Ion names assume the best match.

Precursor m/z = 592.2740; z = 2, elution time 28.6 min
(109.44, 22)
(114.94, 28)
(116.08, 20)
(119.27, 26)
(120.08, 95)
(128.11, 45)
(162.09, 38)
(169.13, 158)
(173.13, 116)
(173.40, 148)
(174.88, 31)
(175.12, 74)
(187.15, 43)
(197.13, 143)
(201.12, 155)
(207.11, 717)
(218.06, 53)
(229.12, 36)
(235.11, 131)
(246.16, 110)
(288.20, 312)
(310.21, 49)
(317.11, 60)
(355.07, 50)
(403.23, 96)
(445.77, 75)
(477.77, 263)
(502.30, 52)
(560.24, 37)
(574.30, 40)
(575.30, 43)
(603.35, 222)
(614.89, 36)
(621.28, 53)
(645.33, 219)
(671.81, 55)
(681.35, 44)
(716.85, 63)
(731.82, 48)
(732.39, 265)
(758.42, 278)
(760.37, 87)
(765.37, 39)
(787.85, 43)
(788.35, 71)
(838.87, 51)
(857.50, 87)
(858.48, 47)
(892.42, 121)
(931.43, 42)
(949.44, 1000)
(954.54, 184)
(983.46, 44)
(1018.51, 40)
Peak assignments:
175.12  y1
288.20  y2
403.23  y3
502.30  y4
603.35  y5
732.39  y6
892.42  y7
949.44  y8
235.11  b2
931.43  y8-H2O
207.11  a2
173.13  internal TV-CO
201.12  internal TV
218.06  internal GC(cam)
229.12  internal DL
120.08  immonium F
Likeliest peptide: SFGC(cam)ETVDLR (0.99)
PTMs: carbamidomethylation on C4
Error: -0.4 ppm
Matched intensity: 54%
Neutral mass: 1182.533 Da

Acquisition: This sample is of Ferrimicrobium acidiphilum DSM 19497 origin. Conditions of this sample: strain: DSM 19497; material: cells. The proteins had been digested by trypsin. Fragment spectra were generated by HCD and measured on Orbitrap Fusion.